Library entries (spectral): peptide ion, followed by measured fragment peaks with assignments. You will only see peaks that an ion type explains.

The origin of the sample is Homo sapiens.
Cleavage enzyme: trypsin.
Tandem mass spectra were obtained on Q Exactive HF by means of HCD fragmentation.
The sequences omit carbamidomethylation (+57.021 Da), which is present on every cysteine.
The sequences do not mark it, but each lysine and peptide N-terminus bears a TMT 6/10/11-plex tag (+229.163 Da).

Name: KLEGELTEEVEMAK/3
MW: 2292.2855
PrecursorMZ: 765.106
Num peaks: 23
230.170 94 whole tag
231.098 12 int. TE
376.276 71 y1
415.281 23 b3 2+
443.792 10 b4 2+
447.313 55 y2
508.313 100 b5 2+
564.855 36 b6 2+
578.353 46 y3
587.429 15 b1
606.374 22 b7-H2O 2+
615.379 34 b7 2+
670.894 16 b8-H2O 2+
679.900 46 b8 2+
689.385 10 y4-H2O
707.396 53 y4
735.416 10 b9-H2O 2+
744.421 47 b9 2+
806.464 23 y5
829.549 9 b3
935.498 10 y6
987.623 12 a5
1015.618 24 b5
Reliability: 99%

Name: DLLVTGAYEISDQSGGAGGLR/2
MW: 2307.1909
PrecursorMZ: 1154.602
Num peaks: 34
136.076 12 imm(Y)
158.093 5 y1-NH3
175.119 15 y1
230.170 27 whole tag
271.176 4 y2-NH3
293.113 4 int. YE
345.197 100 b1
385.220 5 y4-NH3
430.286 30 a2
458.281 84 b2
543.371 20 a3
570.300 3 y7-NH3
571.366 80 b3
587.325 6 y7
642.439 6 a4
670.434 26 b4
753.470 5 b5-H2O
771.481 8 b5
784.406 6 y9-H2O
785.386 6 y9-NH3
802.417 39 y9
810.495 4 b6-H2O
828.503 9 b6
899.541 11 b7
1004.475 5 y11
1117.561 6 y12
1191.647 6 b9
1409.664 4 y14
1410.667 5 y14 iso1
1537.726 7 y16
1538.729 8 y16 iso1
1638.772 9 y17
1639.773 11 y17 iso1
1737.842 5 y18
Reliability: 99%